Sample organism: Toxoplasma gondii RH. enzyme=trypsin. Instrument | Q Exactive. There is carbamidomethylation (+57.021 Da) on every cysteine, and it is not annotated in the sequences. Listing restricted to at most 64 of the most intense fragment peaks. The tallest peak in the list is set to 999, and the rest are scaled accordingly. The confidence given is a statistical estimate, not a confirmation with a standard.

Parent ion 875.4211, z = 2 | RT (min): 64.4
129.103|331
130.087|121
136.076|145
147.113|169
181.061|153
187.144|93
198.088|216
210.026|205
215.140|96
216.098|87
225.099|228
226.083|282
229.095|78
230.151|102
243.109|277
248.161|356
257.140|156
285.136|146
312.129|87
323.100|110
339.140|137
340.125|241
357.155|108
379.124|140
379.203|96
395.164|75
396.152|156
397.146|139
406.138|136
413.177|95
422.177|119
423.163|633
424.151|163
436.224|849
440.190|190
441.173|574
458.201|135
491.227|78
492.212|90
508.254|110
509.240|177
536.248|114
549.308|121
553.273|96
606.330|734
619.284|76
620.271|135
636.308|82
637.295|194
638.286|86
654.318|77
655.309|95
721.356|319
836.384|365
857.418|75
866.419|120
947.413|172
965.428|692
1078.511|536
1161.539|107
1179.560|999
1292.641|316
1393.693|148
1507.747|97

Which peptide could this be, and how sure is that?
QNNTLTIEDDGIGMTK
How sure: secure
Close rivals: nothing close

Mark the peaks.
  1179.560 y11
  436.224 y4
  606.330 y6
  965.428 y9
  441.173 b4-17
  1078.511 y10
  836.384 y8
  248.161 y2
  129.103 y1-18
  721.356 y7
  1292.641 y12
  226.083 b2-17
  243.109 b2
  340.125 b3-17
  225.099 b2-18
  198.088 int(NT-18)
  440.190 b4-18
  947.413 y9-18
  147.113 y1
  1393.693 y13
  339.140 b3-18
  458.201 b4
  549.308 y5
  130.087 y1-17
  866.419 prec-18(2+)
  357.155 b3
  1161.539 y11-18
  230.151 y2-18
  1507.747 y14
  215.140 int(TL)
  379.203 y3
  553.273 b5-18
  655.309 b6-17
  187.144 int(TL-28)
  216.098 int(NT)
  229.095 int(NN)
  654.318 b6-18

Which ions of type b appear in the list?
b2, b3 and b4.

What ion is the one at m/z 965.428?
The signal at m/z 965.428 corresponds to y9, namely the last 9 residues (EDDGIGMTK), charge 1+.

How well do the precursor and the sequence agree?
Error +1.5 ppm vs. calculated m/z 875.4198.